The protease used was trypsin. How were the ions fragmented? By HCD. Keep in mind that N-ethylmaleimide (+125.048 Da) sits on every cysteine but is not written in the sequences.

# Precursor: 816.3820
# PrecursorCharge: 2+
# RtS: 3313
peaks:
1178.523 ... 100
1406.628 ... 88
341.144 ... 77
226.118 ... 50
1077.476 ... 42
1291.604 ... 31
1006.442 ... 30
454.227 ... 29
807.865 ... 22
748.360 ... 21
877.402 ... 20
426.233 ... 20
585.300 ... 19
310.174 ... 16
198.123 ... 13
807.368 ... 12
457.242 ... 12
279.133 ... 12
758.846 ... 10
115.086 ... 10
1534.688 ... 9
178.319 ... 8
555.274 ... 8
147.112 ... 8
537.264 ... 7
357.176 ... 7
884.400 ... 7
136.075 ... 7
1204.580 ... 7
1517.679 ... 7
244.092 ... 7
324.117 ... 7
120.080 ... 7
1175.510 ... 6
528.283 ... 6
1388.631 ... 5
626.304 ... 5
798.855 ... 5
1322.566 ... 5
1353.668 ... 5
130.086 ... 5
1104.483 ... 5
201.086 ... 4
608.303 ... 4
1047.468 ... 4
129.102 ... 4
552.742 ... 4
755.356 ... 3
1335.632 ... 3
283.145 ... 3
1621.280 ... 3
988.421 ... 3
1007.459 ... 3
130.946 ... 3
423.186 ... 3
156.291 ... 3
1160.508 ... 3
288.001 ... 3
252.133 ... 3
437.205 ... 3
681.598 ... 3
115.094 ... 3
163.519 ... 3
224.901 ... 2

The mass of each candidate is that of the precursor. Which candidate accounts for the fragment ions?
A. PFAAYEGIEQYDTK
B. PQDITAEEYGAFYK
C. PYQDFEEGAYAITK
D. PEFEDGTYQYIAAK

PQDITAEEYGAFYK, option B. Matching the b and y ions to the spectrum gives 2 for A, 24 for B, 2 for C and 2 for D.

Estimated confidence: high
Labelled peaks:
120.080  imm F
129.102  y1-H2O
130.086  y1-NH3
136.075  imm Y
147.112  y1
198.123  a2
201.086  AE internal
226.118  b2
244.092  QD internal
310.174  y2
324.117  b3-NH3
341.144  b3
357.176  QDI internal
426.233  a4
437.205  b4-NH3
454.227  b4
457.242  y3
528.283  y4
537.264  b5-H2O
555.274  b5
585.300  y5
608.303  b6-H2O
626.304  b6
748.360  y6
755.356  b7
758.846  y13-H2O²⁺
807.368  prec-H2O²⁺
807.865  prec-NH3²⁺
877.402  y7
884.400  b8
988.421  y8-H2O
1006.442  y8
1047.468  b9
1077.476  y9
1104.483  b10
1160.508  y10-H2O
1175.510  b11
1178.523  y10
1291.604  y11
1322.566  b12
1388.631  y12-H2O
1406.628  y12
1517.679  y13-NH3
1534.688  y13